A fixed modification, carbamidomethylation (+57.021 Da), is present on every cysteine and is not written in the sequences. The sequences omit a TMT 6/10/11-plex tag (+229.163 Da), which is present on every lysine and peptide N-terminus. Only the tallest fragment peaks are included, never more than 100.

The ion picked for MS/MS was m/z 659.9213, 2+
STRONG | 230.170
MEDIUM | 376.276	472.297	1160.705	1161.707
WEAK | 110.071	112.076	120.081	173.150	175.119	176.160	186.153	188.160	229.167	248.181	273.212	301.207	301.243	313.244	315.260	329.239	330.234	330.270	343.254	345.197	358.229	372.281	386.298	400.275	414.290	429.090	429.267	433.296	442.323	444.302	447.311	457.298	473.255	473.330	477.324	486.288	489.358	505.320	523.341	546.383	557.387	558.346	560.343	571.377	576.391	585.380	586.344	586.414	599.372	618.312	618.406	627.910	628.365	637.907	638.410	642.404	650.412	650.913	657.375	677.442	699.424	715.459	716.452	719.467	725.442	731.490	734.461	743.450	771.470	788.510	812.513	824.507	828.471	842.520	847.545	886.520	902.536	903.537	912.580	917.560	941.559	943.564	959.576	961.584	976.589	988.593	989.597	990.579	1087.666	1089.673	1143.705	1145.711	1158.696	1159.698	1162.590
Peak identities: 230.170 [cleaved tag], 376.276 [y1], 472.297 [b2], 343.254 [b1], 734.461 [y5], 477.324 [y2], 315.260 [a1], 976.589 [y7], 847.545 [y6], 743.450 [b5], 585.380 [b3], 650.913 [p-H2O++], 842.520 [b6], 576.391 [y3], 642.404 [b4], 444.302 [a2], 943.564 [b7], 677.442 [y4], 715.459 [a5], 557.387 [a3], 725.442 [b5-H2O], 824.507 [b6-H2O], 716.452 [y5-H2O]
Sequence: LELGTVTK
Assignment confidence: 99%
PTMs: only the fixed ones
Theoretical neutral mass: 1317.8273 Da
Precursor error: +0.5 ppm
Share of listed intensity explained: 47%
Backbone bonds with an ion: 7 of 7
Taxon: Rattus norvegicus

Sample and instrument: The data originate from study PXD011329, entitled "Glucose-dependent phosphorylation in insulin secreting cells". This sample is of Rattus norvegicus origin. Sample conditions: strain: INS-1E; material: cell lysate; medium: Krebs-Ringer bicarbonate HEPES buffer; multiplexed conditions: high glucose 16.7 mM and low glucose 2.5 mM at 5, 30 and 60 min. Digestion of the proteins employed trypsin. Recorded on LTQ Orbitrap Elite.